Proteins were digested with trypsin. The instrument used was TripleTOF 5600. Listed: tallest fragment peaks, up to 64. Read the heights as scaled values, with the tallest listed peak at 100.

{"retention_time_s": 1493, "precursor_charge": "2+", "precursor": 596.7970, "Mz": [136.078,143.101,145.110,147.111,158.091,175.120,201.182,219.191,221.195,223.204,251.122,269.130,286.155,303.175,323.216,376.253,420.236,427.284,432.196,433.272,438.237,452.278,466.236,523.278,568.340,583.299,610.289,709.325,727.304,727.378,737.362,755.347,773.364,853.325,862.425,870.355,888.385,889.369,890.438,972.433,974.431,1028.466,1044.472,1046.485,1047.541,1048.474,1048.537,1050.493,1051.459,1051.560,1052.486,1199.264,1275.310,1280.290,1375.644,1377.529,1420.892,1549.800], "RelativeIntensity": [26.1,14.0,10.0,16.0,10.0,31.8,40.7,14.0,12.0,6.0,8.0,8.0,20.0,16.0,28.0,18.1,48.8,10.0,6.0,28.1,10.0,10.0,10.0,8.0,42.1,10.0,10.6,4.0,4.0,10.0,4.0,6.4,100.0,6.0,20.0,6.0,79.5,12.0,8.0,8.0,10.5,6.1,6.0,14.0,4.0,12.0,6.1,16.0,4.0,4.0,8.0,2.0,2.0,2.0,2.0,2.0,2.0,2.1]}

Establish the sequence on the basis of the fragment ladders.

Precursor m/z 596.7970, charge 2+, neutral mass 1191.579 Da.

y series from the C-terminal end, starting value H2O + H+ (19.018):
y1 175.120: +156.102 = R
y2 303.175: +128.055 = Q
y3 466.236: +163.061 = Y
y5 610.289: +144.053 = perhaps G + S (order unknown)
Whole peptide (MH+) minus the last y ion: 582.30 = perhaps D + Y, or F + M, or M + M(+15.99), after taking off the terminal +304.21 (order unknown)

b ladder as read from the N-terminus, with a proton (1.007) as the base:
b1 420.236: +419.229 = D with the terminal +304.21
b2 583.299: +163.063 = Y

Sequence with mass gaps: (itraq8)-DY[gap 144.053]YQR.

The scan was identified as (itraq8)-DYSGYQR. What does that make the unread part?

SG accounts for the 144.053 gap (calc. 144.053).
Peptide mass: 1191.583 Da (calculated).

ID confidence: 98%
Peak annotations:
m/z 158.091: y1-NH3
m/z 175.120: y1
m/z 303.175: y2
m/z 420.236: b1
m/z 466.236: y3
m/z 583.299: b2
m/z 610.289: y5
m/z 755.347: y6-H2O